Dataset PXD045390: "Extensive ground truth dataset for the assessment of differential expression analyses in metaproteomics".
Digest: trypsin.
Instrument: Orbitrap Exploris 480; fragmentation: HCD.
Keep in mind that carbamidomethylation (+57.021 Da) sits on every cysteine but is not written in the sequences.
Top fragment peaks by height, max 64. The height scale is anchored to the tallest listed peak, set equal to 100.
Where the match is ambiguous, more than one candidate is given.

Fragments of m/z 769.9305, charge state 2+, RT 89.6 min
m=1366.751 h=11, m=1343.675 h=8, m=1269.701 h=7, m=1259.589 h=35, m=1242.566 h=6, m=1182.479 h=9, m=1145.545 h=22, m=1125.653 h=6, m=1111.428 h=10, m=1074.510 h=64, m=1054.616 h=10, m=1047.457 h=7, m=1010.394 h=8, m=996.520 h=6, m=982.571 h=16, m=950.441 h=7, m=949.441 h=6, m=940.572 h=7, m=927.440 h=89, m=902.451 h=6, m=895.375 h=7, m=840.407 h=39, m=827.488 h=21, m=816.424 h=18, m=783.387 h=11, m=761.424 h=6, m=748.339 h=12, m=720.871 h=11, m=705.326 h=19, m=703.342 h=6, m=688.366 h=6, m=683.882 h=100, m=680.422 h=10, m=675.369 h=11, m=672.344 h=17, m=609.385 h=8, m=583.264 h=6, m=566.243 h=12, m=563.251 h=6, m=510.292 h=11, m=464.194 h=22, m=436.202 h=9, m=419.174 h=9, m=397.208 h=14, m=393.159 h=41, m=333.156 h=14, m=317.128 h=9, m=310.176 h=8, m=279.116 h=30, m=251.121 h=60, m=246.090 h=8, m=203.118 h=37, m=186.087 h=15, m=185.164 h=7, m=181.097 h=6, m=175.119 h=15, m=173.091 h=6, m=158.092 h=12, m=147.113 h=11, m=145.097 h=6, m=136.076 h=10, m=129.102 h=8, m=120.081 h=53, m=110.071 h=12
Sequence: ATPGSANLFAHLIAR
Probability correct: 0.90
Could also be: n/a
Chemical formula: C69H111N21O19; Calculated monoisotopic mass: 1537.8365 Da; Mass error: +6.5 ppm; Share of listed intensity explained: 27%; Bonds covered: 9 of 14; Observed mass: 1537.846 Da
Marked peaks: {"y13^2": 683.882, "F immonium": 120.081, "y7": 827.488, "y1": 175.119, "H immonium": 110.071, "y1-NH3": 158.092, "y13": 1366.751, "y13-NH3^2": 675.369, "y9": 1054.616, "y6": 680.422, "y5": 609.385, "y12": 1269.701, "y8": 940.572, "b2": 173.091, "a2": 145.097, "y10": 1125.653}
Another precursor seems to contribute: FMNAFSGGTDLSYK, 2+, precursor 769.35. Ions: y1 147.113, b2 279.116, y2 310.176, b3 393.159, y3 397.208, b4 464.194, y4 510.292, y7 783.387, y8 840.407, y9 927.440, y10 1074.510, y11 1145.545, y12 1259.589